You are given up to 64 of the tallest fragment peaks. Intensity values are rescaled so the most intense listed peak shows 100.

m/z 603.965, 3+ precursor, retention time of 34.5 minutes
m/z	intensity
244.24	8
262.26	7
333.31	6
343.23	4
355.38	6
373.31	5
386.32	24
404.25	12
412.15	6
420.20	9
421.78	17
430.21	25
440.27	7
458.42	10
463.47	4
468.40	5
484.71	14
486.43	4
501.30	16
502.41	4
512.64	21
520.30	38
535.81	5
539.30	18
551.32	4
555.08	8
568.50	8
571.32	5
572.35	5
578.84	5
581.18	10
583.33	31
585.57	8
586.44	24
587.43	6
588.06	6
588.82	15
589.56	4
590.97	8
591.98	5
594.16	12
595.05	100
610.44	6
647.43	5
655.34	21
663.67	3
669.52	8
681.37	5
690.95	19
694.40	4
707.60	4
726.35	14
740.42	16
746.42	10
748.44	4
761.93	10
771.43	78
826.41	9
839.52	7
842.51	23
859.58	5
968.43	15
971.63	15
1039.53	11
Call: SAEAAAPAAVEAPATEEPK
Conf.: very strong, 99%
Modifications: none; Matched intensity: 47%; Protein's organism: Bacteroides thetaiotaomicron; Observed mass: 1808.873 Da; Residues the ladder does not order: S1-A2, P7-A8, P13-E16, P18-K19
Marked peaks:
244.24	8	y2
262.26	7	unassigned
333.31	6	unassigned
343.23	4	unassigned
355.38	6	unassigned
373.31	5	y3
386.32	24	y7 2+
404.25	12	unassigned
412.15	6	unassigned
420.20	9	b10 2+
421.78	17	y8 2+
430.21	25	b5
440.27	7	unassigned
458.42	10	unassigned
463.47	4	unassigned
468.40	5	unassigned
484.71	14	b11 2+
486.43	4	y9 2+
501.30	16	b6
502.41	4	unassigned
512.64	21	unassigned
520.30	38	b12 2+
535.81	5	y10 2+
539.30	18	unassigned
551.32	4	unassigned
555.08	8	unassigned
568.50	8	unassigned
571.32	5	y11 2+
572.35	5	unassigned
578.84	5	unassigned
581.18	10	unassigned
583.33	31	unassigned
585.57	8	unassigned
586.44	24	unassigned
587.43	6	unassigned
588.06	6	unassigned
588.82	15	unassigned
589.56	4	unassigned
590.97	8	unassigned
591.98	5	unassigned
594.16	12	unassigned
595.05	100	unassigned
610.44	6	unassigned
647.43	5	unassigned
655.34	21	unassigned
663.67	3	unassigned
669.52	8	unassigned
681.37	5	unassigned
690.95	19	y14 2+
694.40	4	unassigned
707.60	4	unassigned
726.35	14	y15 2+
740.42	16	b9
746.42	10	unassigned
748.44	4	unassigned
761.93	10	y16 2+
771.43	78	y7
826.41	9	y17 2+
839.52	7	b10
842.51	23	y8
859.58	5	unassigned
968.43	15	b11
971.63	15	y9
1039.53	11	b12

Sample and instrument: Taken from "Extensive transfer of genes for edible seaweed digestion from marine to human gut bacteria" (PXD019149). Taxonomy: Bacteroides thetaiotaomicron. Sample conditions: strain: 3731. Digestion protease: trypsin. Instrument: LTQ Orbitrap Classic; fragmentation: CID. Expect fragment mass errors of up to 0.5 m/z.